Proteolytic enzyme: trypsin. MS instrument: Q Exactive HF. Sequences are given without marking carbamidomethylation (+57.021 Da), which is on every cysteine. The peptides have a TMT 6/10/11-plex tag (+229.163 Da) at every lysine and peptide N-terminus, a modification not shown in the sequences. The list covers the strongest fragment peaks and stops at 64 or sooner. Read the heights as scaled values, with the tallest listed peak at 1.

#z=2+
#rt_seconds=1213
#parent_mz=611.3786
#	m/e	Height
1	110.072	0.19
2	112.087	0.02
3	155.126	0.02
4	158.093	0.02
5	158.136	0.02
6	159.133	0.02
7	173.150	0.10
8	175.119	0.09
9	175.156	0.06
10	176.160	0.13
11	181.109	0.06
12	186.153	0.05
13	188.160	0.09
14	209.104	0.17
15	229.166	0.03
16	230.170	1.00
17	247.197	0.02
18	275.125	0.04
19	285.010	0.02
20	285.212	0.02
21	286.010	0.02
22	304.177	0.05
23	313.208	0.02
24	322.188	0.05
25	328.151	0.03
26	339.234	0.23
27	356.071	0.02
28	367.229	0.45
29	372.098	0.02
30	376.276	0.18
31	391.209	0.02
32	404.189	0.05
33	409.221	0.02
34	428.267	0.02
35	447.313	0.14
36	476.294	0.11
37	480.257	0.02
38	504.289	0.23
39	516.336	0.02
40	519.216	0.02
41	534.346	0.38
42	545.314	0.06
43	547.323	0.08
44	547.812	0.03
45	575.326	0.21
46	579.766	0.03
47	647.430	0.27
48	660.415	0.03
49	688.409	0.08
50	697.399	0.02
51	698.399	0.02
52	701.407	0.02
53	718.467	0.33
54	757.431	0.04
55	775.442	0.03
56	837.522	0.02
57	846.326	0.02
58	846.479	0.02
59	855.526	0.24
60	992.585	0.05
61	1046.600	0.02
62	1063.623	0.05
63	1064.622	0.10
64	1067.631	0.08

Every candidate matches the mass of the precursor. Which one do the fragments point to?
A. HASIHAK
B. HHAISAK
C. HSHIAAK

B, sequence HHAISAK. Ion matches (b and y): 7 for A, 13 for B and 7 for C.

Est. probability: 99%
Ions assigned: imm. H at 110.07 | int HA-CO at 181.11 | int HA at 209.10 | intact tag at 230.17 | int HAI at 322.19 | a1 at 339.23 | b1 at 367.23 | y1 at 376.28 | int HAIS at 409.22 | y6++ at 428.27 | y2 at 447.31 | a2 at 476.29 | b2 at 504.29 | y3-H2O at 516.34 | y3 at 534.35 | b3 at 575.33 | y4 at 647.43 | a4 at 660.42 | b4 at 688.41 | y5 at 718.47 | b5-H2O at 757.43 | b5 at 775.44 | y6-H2O at 837.52 | b6 at 846.48 | y6 at 855.53